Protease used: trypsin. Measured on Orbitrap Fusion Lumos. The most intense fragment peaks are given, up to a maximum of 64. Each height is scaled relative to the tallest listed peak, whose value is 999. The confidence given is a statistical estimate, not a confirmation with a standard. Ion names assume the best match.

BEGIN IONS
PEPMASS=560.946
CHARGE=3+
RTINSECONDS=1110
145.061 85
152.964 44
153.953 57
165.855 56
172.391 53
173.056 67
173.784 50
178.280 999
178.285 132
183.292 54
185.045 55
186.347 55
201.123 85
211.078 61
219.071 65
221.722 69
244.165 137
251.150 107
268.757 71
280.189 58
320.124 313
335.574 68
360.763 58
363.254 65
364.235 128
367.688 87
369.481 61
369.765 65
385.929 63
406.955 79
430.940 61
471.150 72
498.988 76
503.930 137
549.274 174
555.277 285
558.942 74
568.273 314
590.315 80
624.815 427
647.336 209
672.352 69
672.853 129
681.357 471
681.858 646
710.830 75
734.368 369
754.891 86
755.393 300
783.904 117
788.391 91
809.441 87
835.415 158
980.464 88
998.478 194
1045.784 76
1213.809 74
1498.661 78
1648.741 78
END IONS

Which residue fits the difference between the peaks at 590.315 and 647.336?
gap=57.021; residue=glycine (G); residue mass=57.021

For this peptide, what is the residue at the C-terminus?
Lysine [K].

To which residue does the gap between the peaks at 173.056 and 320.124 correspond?
A residue mass of 147.068, that of phenylalanine (F), matches the observed gap of 147.068.

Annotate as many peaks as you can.
a2 145.061, b2 173.056, y2 244.165, internal LH 251.150, b3 320.124, internal LLH 364.235, y8²⁺ 367.688, y11²⁺ 568.273, y6 590.315, y12²⁺ 624.815, y7 647.336, y13-H2O²⁺ 672.352, y13²⁺ 681.357, y13²⁺ M+1 681.858, y8 734.368, y14²⁺ 754.891, y9 835.415, y10-H2O 980.464, y10 998.478

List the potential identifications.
{"DGFLLHYTSGSTGTPK": 0.99}

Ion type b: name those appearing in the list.
b2 and b3.

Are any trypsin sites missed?
No missed sites.

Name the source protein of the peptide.
Acetyl-coenzyme A synthetase (acsA, P39062), residues 207 to 222.